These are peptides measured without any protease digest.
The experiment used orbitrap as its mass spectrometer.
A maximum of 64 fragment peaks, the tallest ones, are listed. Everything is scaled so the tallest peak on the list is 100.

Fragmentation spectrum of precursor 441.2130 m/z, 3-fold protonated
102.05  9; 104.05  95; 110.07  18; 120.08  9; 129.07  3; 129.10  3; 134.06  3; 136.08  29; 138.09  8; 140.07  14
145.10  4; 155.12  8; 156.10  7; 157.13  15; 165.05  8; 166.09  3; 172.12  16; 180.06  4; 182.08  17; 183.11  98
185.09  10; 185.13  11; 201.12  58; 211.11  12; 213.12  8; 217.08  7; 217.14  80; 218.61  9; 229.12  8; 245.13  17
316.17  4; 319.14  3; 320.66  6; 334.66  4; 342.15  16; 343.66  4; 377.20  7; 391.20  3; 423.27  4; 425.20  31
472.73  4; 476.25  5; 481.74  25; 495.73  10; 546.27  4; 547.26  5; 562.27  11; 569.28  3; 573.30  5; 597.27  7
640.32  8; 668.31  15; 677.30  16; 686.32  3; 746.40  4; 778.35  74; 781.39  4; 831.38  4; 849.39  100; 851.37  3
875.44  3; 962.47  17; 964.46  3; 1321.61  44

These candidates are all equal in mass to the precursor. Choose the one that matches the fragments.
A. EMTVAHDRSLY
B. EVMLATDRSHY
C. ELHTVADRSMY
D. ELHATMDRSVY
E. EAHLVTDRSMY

Chosen: B (EVMLATDRSHY). For the b and y ions, the match counts are 1 for A, 11 for B, 1 for C, 1 for D and 1 for E.

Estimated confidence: 99%
What each peak is:
849.39 y7
104.05 imm(M)
217.14 internal ML-CO
778.35 y6
201.12 a2
425.20 y7++
136.08 imm(Y)
481.74 y8++
110.07 imm(H)
962.47 y8
245.13 internal ML
182.08 y1
677.30 y5
342.15 b3-H2O
157.13 internal LA-CO
211.11 b2-H2O
562.27 y4
185.13 internal LA
102.05 a1
229.12 b2
217.08 internal TD
547.26 y9++
831.38 y7-H2O
316.17 internal MLA
472.73 y8-H2O++
319.14 y2